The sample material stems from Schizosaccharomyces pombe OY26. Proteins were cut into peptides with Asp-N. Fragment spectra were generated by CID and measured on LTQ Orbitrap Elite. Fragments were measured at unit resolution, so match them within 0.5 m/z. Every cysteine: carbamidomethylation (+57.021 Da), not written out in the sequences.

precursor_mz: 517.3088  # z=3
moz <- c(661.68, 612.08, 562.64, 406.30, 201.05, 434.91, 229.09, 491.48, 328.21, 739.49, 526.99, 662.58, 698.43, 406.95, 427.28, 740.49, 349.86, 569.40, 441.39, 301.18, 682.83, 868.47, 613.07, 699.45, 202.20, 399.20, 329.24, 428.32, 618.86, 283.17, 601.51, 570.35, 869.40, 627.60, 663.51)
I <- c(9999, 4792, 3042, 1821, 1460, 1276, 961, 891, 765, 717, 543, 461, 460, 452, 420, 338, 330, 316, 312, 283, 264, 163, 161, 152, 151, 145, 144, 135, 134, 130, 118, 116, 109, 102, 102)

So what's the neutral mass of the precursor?
In daltons, 1548.905, from (m/z − 1.00728) × 3.

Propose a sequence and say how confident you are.
#1 DIVVAAIGIPHFVKA, probability 0.99

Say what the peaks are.
y5²⁺	301.18
y6	698.43
y6²⁺	349.86
y7²⁺	406.30
y8²⁺	434.91
y9²⁺	491.48
y10²⁺	526.99
y11²⁺	562.64
y12²⁺	612.08
y13²⁺	661.68
y13³⁺	441.39
b2	229.09
b3	328.21
b4	427.28
b6	569.40
b8	739.49
a2 or y2-NH3	201.05
b4 iso1	428.32
b6 iso1	570.35
y6 iso1	699.45
b8 iso1	740.49

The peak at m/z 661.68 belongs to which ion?
The peak at m/z 661.68 belongs to y13²⁺, i.e. the last 13 residues (VVAAIGIPHFVKA), charge 2+.

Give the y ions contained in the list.
y5, y6, y7, y8, y9, y10, y11, y12 and y13.

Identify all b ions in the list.
b2, b3, b4, b6 and b8.